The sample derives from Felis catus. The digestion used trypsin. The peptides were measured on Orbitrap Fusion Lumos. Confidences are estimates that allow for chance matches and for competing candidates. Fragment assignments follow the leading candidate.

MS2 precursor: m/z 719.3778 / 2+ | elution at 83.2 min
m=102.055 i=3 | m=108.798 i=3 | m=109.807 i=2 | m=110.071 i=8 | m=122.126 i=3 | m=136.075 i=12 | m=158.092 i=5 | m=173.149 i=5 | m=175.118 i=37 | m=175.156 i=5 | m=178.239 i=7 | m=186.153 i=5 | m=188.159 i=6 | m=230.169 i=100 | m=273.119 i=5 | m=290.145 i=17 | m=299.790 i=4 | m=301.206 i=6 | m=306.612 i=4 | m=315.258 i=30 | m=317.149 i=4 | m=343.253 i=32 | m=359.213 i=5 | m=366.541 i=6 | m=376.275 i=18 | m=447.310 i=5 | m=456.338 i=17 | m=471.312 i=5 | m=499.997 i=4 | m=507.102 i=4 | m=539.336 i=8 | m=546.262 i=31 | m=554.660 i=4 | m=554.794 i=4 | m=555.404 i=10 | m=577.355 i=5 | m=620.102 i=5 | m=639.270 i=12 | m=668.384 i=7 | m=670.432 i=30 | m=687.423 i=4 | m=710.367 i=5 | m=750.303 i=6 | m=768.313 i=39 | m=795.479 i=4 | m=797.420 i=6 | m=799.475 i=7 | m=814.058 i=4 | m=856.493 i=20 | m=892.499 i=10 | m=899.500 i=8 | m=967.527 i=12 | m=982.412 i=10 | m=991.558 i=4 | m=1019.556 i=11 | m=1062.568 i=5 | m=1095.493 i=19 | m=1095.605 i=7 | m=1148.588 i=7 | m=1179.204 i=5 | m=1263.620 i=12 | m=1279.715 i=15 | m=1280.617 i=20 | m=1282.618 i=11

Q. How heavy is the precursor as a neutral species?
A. Neutral mass: 1436.741 Da; formula: (m/z − 1.00728) × 2.

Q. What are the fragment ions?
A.
- y1+ +R, 175.118
- y2+ +D, 290.145
- y5+ +GYE, 639.270
- y6+ +E, 768.313
- y8+ +VD, 982.412
- y9+ +L, 1095.493
- b1+ +(+229.16)-L, 343.253
- b2+ +L, 456.338
- b3+ +V, 555.404
- b4+ +D, 670.432
- b5+ +E, 799.475
- b6+ +G, 856.493
- b7+ +Y, 1019.556
- b8+ +E, 1148.588
- b9+ +D, 1263.620
- y1-NH3+, 158.092
- y2-NH3+, 273.119
- y6-H2O+, 750.303
- a1+, 315.258
- a7+, 991.558
- p-H2O++, 710.367
- Imm-E, 102.055
- Imm-Y, 136.075
- cleaved tag, 230.169

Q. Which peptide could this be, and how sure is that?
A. {"(+229.16)-LLVDEGYEDR": "very strong, 99%"}